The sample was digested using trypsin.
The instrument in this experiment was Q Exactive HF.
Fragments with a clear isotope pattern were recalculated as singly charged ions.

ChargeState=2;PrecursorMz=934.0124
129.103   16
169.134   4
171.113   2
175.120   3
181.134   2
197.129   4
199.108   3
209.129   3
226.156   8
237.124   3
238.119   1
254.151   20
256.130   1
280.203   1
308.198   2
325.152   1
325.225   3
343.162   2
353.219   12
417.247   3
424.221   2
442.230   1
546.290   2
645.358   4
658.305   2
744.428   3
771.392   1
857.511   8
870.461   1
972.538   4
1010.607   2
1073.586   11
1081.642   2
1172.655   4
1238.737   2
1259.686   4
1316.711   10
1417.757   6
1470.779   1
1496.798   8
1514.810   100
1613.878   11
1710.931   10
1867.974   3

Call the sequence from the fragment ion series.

Converting the precursor at m/z 934.0124 (2+) to neutral mass gives 1866.010 Da.

y ions: C-terminus first, starting mass water plus a proton (19.018):
y1 175.120: +156.102 = R
y3 417.247: +242.127 = perhaps E + L/I, or K + N (order unknown)
y4 546.290: +129.043 = E
y5 645.358: +99.068 = V
y6 744.428: +99.070 = V
y7 857.511: +113.083 = L/I
y8 972.538: +115.027 = D
y9 1073.586: +101.048 = T
y10 1172.655: +99.069 = V
y11 1259.686: +87.031 = S
y12 1316.711: +57.025 = G
y13 1417.757: +101.046 = T
y14 1514.810: +97.053 = P
y15 1613.878: +99.068 = V
y16 1710.931: +97.053 = P
Spacing between the final y ion and MH+: 156.09 = V with the terminal +57.02

b ions: N-terminus first, starting mass one proton (1.007):
b2 254.151: +253.144 = perhaps P + R (order unknown)
b3 353.219: +99.068 = V

Together the steps give (+57.02)-VPVPTGSVTDLVVE{242.127}R, with each open stretch written as its mass. Any L could be I.

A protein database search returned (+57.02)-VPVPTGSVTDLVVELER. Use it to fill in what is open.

- LE: calculated 242.127, observed 242.127
Whole peptide: calculated 1866.010 Da, measured 1866.010.

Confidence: 0.85
Peak labels: y1 at 175.120, y3 at 417.247, y4 at 546.290, y5 at 645.358, y6 at 744.428, y7 at 857.511, y8 at 972.538, y9 at 1073.586, y10 at 1172.655, y11 at 1259.686, y12 at 1316.711, y13 at 1417.757, y14 at 1514.810, y15 at 1613.878, y16 at 1710.931, b2 at 254.151, b3 at 353.219, y14-H2O at 1496.798, a1 at 129.103, a2 at 226.156, a3 at 325.225, PV-CO internal at 169.134, PT-CO internal at 171.113, PV internal at 197.129, PT internal at 199.108, PTG-H2O internal at 238.119, PTG internal at 256.130, PTGS internal at 343.162, PTGSV internal at 442.230